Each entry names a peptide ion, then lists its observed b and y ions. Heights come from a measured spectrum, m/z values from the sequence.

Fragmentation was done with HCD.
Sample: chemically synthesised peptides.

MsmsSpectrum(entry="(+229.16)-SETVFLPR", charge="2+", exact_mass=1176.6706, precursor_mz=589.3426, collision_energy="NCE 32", moz=np.array([1003.566, 906.513, 861.483, 793.429, 732.440, 646.361, 631.393, 547.292, 532.324, 446.245, 385.256, 317.202, 272.172, 175.119]), ab=np.array([11, 74, 12, 100, 38, 72, 12, 22, 17, 31, 12, 17, 40, 90]), assignment=["b7", "b6", "y7", "b5", "y6", "b4", "y5", "b3", "y4", "b2", "y3", "b1", "y2", "y1"])

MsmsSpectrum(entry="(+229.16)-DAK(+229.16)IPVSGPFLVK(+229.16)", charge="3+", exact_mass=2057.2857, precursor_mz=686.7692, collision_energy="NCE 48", moz=np.array([1172.724, 1082.697, 976.603, 889.571, 886.576, 832.549, 773.492, 735.940, 735.497, 662.405, 613.879, 585.368, 541.852, 492.318, 475.344, 443.792, 416.234, 387.250, 376.276, 368.252, 345.197]), ab=np.array([5, 2, 7, 4, 13, 8, 36, 2, 11, 5, 24, 15, 23, 20, 57, 73, 40, 100, 94, 7, 55]), assignment=["y9", "b6", "y7", "y6", "b4", "y5", "b3", "b10 2+", "y4", "b9 2+", "b8 2+", "b7 2+", "b6 2+", "b5 2+", "y2", "b4 2+", "b2", "b3 2+", "y1", "y4 2+", "b1"])

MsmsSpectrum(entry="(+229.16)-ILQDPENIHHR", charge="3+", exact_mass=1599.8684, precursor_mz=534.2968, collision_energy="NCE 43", moz=np.array([1039.562, 925.519, 902.459, 805.406, 699.424, 676.364, 584.397, 573.276, 562.321, 456.338, 451.733, 449.237, 403.207, 343.254, 312.178, 281.664, 225.122, 175.119]), ab=np.array([3, 6, 15, 16, 100, 30, 31, 1, 15, 73, 3, 45, 2, 90, 41, 2, 14, 68]), assignment=["b7", "b6", "y7", "y6", "b4", "y5", "b3", "y9 2+", "y4", "b2", "y7 2+", "y3", "y6 2+", "b1", "y2", "y4 2+", "y3 2+", "y1"])

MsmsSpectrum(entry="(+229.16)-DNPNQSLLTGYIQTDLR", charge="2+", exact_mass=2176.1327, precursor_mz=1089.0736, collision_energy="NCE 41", moz=np.array([1379.753, 1212.642, 1179.637, 1111.594, 1066.553, 998.510, 965.505, 885.426, 798.394, 745.420, 670.336, 632.336, 556.293, 504.278, 459.240, 403.230, 345.197, 288.203, 175.119]), ab=np.array([2, 2, 4, 3, 4, 7, 5, 16, 15, 3, 20, 3, 11, 2, 47, 2, 74, 100, 58]), assignment=["y12", "b9", "y10", "b8", "y9", "b7", "y8", "b6", "b5", "y6", "b4", "y5", "b3", "y4", "b2", "y3", "b1", "y2", "y1"])

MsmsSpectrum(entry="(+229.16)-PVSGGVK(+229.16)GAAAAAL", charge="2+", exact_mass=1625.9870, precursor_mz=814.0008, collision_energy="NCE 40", moz=np.array([1300.779, 1282.788, 1211.751, 1201.710, 1140.714, 1114.678, 1083.693, 1057.657, 1000.635, 901.567, 748.453, 726.435, 712.935, 677.416, 641.898, 627.366, 606.379, 570.861, 570.345, 544.309, 542.350, 513.323, 426.291, 327.223, 203.139, 132.102]), ab=np.array([2, 2, 3, 9, 3, 5, 3, 8, 3, 14, 12, 23, 46, 86, 100, 30, 71, 25, 12, 1, 17, 24, 43, 5, 5, 4]), assignment=["y13", "b10", "b9", "y12", "b8", "y11", "b7", "y10", "y9", "y8", "b13 2+", "b6", "b12 2+", "b11 2+", "b10 2+", "b5", "b9 2+", "b8 2+", "b4", "y7", "b7 2+", "b3", "b2", "b1", "y2", "y1"])

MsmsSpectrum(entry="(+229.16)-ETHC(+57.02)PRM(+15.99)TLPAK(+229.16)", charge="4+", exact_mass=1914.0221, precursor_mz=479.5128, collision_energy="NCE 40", moz=np.array([757.350, 686.339, 657.450, 629.797, 597.319, 579.273, 544.366, 505.756, 460.260, 447.313, 420.201, 386.518, 379.179, 376.276, 359.213, 337.506, 299.163, 272.686]), ab=np.array([8, 2, 1, 9, 28, 6, 100, 17, 29, 71, 3, 8, 11, 61, 19, 14, 14, 19]), assignment=["b4", "b9 2+", "y4", "b8 2+", "b3", "b7 2+", "y3", "b6 2+", "b2", "y2", "b8 3+", "b7 3+", "b4 2+", "y1", "b1", "b6 3+", "b3 2+", "y3 2+"])

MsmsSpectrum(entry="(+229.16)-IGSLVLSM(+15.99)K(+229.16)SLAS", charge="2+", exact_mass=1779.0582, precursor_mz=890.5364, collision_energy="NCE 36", moz=np.array([1437.818, 1180.681, 1081.612, 1046.612, 968.528, 899.576, 838.015, 812.544, 802.497, 745.954, 734.461, 702.438, 699.460, 600.392, 487.308, 400.276, 343.254]), ab=np.array([7, 5, 8, 3, 10, 30, 23, 55, 26, 26, 24, 12, 100, 81, 57, 30, 81]), assignment=["y12", "y9", "y8", "b8", "y7", "b7", "b12 2+", "b6", "b11 2+", "b10 2+", "y5", "b9 2+", "b5", "b4", "b3", "b2", "b1"])

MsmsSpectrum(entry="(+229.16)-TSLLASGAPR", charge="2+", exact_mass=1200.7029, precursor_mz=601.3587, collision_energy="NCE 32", moz=np.array([1027.599, 930.546, 871.500, 859.509, 802.487, 784.468, 715.455, 671.383, 644.418, 558.299, 531.334, 487.262, 418.250, 400.230, 392.737, 343.209, 331.218, 272.172, 175.119]), ab=np.array([11, 100, 62, 45, 19, 25, 32, 31, 50, 27, 36, 18, 24, 12, 11, 5, 36, 24, 32]), assignment=["b9", "b8", "y9", "b7", "b6", "y8", "b5", "y7", "b4", "y6", "b3", "y5", "b2", "y4", "y8 2+", "y3", "b1", "y2", "y1"])

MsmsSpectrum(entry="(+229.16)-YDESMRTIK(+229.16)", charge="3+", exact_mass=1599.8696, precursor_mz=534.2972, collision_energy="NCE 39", moz=np.array([855.376, 637.303, 613.308, 604.829, 590.407, 556.766, 547.315, 508.260, 506.242, 489.360, 482.794, 439.278, 393.234, 376.276, 373.758]), ab=np.array([9, 45, 7, 17, 60, 11, 99, 84, 31, 48, 52, 8, 15, 100, 6]), assignment=["b5", "b3", "b8 2+", "y8 2+", "y3", "b7 2+", "y7 2+", "b2", "b6 2+", "y2", "y6 2+", "y5 2+", "b1", "y1", "y4 2+"])

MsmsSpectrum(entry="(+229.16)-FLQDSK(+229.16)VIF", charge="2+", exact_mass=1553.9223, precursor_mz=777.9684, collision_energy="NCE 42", moz=np.array([1178.698, 1065.614, 937.556, 822.529, 820.440, 735.497, 733.408, 695.429, 638.887, 618.381, 589.853, 589.353, 490.323, 378.239, 377.239, 279.170]), ab=np.array([5, 5, 7, 26, 19, 7, 72, 7, 19, 27, 20, 51, 43, 11, 100, 2]), assignment=["y8", "y7", "y6", "y5", "b5", "y4", "b4", "b8 2+", "b7 2+", "b3", "y8 2+", "b6 2+", "b2", "y3", "b1", "y2"])

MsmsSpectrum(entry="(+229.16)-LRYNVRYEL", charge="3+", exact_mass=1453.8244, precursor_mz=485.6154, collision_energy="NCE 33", moz=np.array([956.484, 793.420, 679.377, 662.372, 580.309, 556.796, 516.319, 438.269, 388.734, 343.254, 331.713, 261.145, 250.181, 132.102]), ab=np.array([18, 18, 27, 6, 30, 9, 18, 45, 27, 27, 6, 6, 73, 100]), assignment=["y7", "y6", "y5", "b8 2+", "y4", "y8 2+", "b6 2+", "b5 2+", "b4 2+", "b1", "b3 2+", "y2", "b2 2+", "y1"])

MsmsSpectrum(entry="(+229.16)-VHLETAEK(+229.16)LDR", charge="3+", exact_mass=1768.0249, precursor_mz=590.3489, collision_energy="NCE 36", moz=np.array([1440.801, 1303.742, 1190.658, 1061.615, 1009.552, 960.568, 889.530, 880.509, 809.472, 797.964, 760.488, 740.450, 720.904, 708.424, 683.908, 652.375, 595.833, 579.382, 531.311, 505.279, 480.787, 466.298, 440.758, 405.240, 403.230, 380.748, 354.716, 329.239, 290.194, 290.146, 233.652, 175.119]), ab=np.array([7, 9, 12, 7, 6, 4, 4, 3, 9, 62, 4, 4, 45, 14, 11, 13, 9, 12, 24, 2, 3, 40, 2, 6, 4, 13, 15, 37, 5, 3, 5, 100]), assignment=["y10", "y9", "y8", "y7", "b7", "y6", "y5", "b6", "b5", "b10 2+", "y4", "b9 2+", "y10 2+", "b4", "b8 2+", "y9 2+", "y8 2+", "b3", "y7 2+", "b7 2+", "y6 2+", "b2", "b6 2+", "b5 2+", "y3", "y4 2+", "b4 2+", "b1", "b3 2+", "y2", "b2 2+", "y1"])

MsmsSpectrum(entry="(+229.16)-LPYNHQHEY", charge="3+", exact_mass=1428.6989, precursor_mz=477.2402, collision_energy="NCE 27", moz=np.array([982.531, 854.472, 827.343, 717.413, 713.300, 624.820, 603.370, 576.241, 560.298, 544.233, 491.769, 448.183, 440.307, 427.740, 414.175, 357.154, 343.254, 311.124, 182.081]), ab=np.array([34, 20, 17, 59, 21, 57, 41, 10, 100, 8, 65, 14, 5, 23, 5, 14, 84, 4, 36]), assignment=["b6", "b5", "y6", "b4", "y5", "b8 2+", "b3", "y4", "b7 2+", "y8 2+", "b6 2+", "y3", "b2", "b5 2+", "y6 2+", "y5 2+", "b1", "y2", "y1"])